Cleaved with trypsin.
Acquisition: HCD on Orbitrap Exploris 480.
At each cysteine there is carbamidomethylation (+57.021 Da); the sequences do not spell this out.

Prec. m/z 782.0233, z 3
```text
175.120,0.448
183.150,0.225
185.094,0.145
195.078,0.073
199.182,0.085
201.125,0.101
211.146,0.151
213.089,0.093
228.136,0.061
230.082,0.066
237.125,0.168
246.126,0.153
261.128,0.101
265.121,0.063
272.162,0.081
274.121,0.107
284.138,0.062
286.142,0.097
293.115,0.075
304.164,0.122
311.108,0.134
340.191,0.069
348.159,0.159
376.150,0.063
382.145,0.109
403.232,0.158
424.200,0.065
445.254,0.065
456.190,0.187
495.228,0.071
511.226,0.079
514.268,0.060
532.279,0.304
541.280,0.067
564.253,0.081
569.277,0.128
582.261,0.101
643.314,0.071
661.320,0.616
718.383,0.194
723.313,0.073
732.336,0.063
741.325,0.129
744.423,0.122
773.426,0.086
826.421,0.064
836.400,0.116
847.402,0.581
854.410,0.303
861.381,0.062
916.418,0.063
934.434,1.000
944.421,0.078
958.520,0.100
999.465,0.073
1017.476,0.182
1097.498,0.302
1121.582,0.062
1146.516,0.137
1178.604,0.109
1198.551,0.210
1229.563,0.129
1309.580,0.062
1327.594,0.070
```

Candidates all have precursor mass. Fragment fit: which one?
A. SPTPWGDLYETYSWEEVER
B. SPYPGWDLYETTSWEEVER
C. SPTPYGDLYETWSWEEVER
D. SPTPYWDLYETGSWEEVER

A - SPTPWGDLYETYSWEEVER.

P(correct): 99%
Assigned peaks: 934.43 is y7 | 661.32 is y5 | 847.40 is y6 | 175.12 is y1 | 532.28 is y4 | 854.41 is b8 | 1097.50 is y8 | 1198.55 is y9 | 456.19 is internal-PWGD | 1017.48 is b9 | 237.13 is internal-TY-CO | 403.23 is y3 | 246.13 is internal-SW-CO | 185.09 is b2 | 1146.52 is b10 | 1229.56 is b11-H2O | 741.33 is b7 | 569.28 is b5 | 304.16 is y2 | 836.40 is b8-H2O | 274.12 is internal-SW | 286.14 is b3 | 293.12 is internal-YE | 723.31 is b7-H2O | 999.47 is b9-H2O | 643.31 is y5-H2O | 1327.59 is y10 | 541.28 is a5 | 424.20 is y6^2 | 826.42 is a8 | 265.12 is internal-TY | 732.34 is internal-PWGDLY | 916.42 is y7-H2O | 1309.58 is y10-H2O | 514.27 is y4-H2O